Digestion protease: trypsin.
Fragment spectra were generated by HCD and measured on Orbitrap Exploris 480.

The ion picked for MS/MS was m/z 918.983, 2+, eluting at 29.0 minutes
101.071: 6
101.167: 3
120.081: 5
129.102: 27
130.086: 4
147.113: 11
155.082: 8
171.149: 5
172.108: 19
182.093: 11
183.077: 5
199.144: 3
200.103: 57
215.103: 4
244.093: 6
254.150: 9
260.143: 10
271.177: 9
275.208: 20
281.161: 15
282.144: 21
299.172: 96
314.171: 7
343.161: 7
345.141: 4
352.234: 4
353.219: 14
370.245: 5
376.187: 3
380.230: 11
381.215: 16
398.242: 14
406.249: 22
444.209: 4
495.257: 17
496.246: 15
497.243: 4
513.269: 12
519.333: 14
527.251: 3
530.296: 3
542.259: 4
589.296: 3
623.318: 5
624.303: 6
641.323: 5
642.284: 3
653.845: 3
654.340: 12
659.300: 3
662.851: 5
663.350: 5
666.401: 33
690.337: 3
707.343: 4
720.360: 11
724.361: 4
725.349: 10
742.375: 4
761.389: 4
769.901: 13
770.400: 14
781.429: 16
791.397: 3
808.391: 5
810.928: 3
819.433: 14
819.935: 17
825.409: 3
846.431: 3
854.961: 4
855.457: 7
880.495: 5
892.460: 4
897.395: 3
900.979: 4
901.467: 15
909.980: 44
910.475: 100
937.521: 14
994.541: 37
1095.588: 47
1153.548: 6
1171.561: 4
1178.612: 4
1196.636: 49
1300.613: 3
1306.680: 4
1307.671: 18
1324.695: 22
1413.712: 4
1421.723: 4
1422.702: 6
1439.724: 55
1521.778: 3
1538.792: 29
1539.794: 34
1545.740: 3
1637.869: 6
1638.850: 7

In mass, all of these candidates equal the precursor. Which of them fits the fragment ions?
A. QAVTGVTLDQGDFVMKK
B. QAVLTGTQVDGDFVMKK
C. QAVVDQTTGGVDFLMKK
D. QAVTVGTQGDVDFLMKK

Answer: C

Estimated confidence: confident
Peaks accounted for:
| m/z | ion |
|---|---|
| 147.113 | y1 |
| 275.208 | y2 |
| 406.249 | y3 |
| 519.333 | y4 |
| 666.401 | y5 |
| 781.429 | y6 |
| 880.495 | y7 |
| 937.521 | y8 |
| 994.541 | y9 |
| 1095.588 | y10 |
| 1196.636 | y11 |
| 1324.695 | y12 |
| 662.851 | y12²⁺ |
| 1439.724 | y13 |
| 720.360 | y13²⁺ |
| 1538.792 | y14 |
| 769.901 | y14²⁺ |
| 1637.869 | y15 |
| 819.433 | y15²⁺ |
| 200.103 | b2 |
| 299.172 | b3 |
| 398.242 | b4 |
| 513.269 | b5 |
| 641.323 | b6 |
| 742.375 | b7 |
| 1171.561 | b12 |
| 129.102 | y1-H2O |
| 130.086 | y1-NH3 |
| 1306.680 | y12-H2O |
| 1307.671 | y12-NH3 |
| 653.845 | y12-H2O²⁺ |
| 654.340 | y12-NH3²⁺ |
| 1421.723 | y13-H2O |
| 1422.702 | y13-NH3 |
| 1521.778 | y14-NH3 |
| 761.389 | y14-NH3²⁺ |
| 846.431 | y16-NH3²⁺ |
| 182.093 | b2-H2O |
| 183.077 | b2-NH3 |
| 281.161 | b3-H2O |
| 282.144 | b3-NH3 |
| 380.230 | b4-H2O |
| 381.215 | b4-NH3 |
| 495.257 | b5-H2O |
| 496.246 | b5-NH3 |
| 623.318 | b6-H2O |
| 624.303 | b6-NH3 |
| 724.361 | b7-H2O |
| 725.349 | b7-NH3 |
| 825.409 | b8-H2O |
| 1153.548 | b12-H2O |
| 1300.613 | b13-H2O |
| 1413.712 | b14-H2O |
| 1545.740 | b15-NH3 |
| 101.071 | a1 |
| 172.108 | a2 |
| 271.177 | a3 |
| 370.245 | a4 |
| 909.980 | prec-H2O²⁺ |
| 910.475 | prec-NH3²⁺ |
| 171.149 | int. VV-CO |
| 199.144 | int. VV |
| 215.103 | int. VD |
| 244.093 | int. DQ |
| 260.143 | int. MK |
| 314.171 | int. VVD |
| 343.161 | int. VDQ |
| 345.141 | int. DQT |
| 376.187 | int. DFL |
| 444.209 | int. VDQT |
| 120.081 | immonium F |
| 663.350 | y12²⁺ 13C |
| 770.400 | y14²⁺ 13C |
| 819.935 | y15²⁺ 13C |
| 1539.794 | y14 13C |